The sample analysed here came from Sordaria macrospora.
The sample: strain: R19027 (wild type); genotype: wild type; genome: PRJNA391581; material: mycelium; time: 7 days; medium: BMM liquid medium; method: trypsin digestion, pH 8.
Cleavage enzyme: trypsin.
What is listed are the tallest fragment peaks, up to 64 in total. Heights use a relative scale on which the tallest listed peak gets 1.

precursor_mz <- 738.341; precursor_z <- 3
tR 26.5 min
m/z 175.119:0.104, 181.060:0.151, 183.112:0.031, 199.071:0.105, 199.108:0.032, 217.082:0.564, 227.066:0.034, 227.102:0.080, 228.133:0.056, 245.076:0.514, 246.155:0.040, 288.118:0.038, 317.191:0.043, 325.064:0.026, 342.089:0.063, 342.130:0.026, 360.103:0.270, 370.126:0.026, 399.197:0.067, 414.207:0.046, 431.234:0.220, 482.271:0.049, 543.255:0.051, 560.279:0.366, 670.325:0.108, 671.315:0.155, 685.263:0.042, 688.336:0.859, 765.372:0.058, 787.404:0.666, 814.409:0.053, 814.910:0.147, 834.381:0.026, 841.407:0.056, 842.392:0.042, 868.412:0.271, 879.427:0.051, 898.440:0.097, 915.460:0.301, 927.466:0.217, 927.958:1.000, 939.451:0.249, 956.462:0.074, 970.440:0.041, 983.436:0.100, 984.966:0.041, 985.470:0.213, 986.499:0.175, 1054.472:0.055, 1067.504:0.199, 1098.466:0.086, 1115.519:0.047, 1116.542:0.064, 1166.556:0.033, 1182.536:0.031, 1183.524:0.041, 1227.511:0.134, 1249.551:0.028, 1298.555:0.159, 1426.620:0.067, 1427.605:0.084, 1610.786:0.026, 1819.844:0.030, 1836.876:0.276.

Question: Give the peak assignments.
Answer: 175.119 (y1) | 199.108 (int(PE-CO)) | 217.082 (a2) | 227.066 (b2-H2O) | 227.102 (int(PE)) | 228.133 (int(QV)) | 245.076 (b2) | 246.155 (y2) | 317.191 (y3) | 342.089 (b3-H2O) | 342.130 (int(EDP)) | 360.103 (b3) | 414.207 (y4-NH3) | 431.234 (y4) | 482.271 (int(PEVR)) | 543.255 (y5-NH3) | 560.279 (y5) | 670.325 (y6-H2O) | 671.315 (y6-NH3) | 685.263 (b6) | 688.336 (y6) | 787.404 (y7) | 814.409 (y14++) | 898.440 (y8-NH3) | 915.460 (y8) | 927.466 (y16++) | 984.966 (y17++) | 986.499 (y9) | 1098.466 (b9) | 1227.511 (b10) | 1298.555 (b11) | 1610.786 (y14-NH3) | 1836.876 (y16-NH3)

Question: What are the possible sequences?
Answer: DEDPEVREQEAQVQENAAR - 99%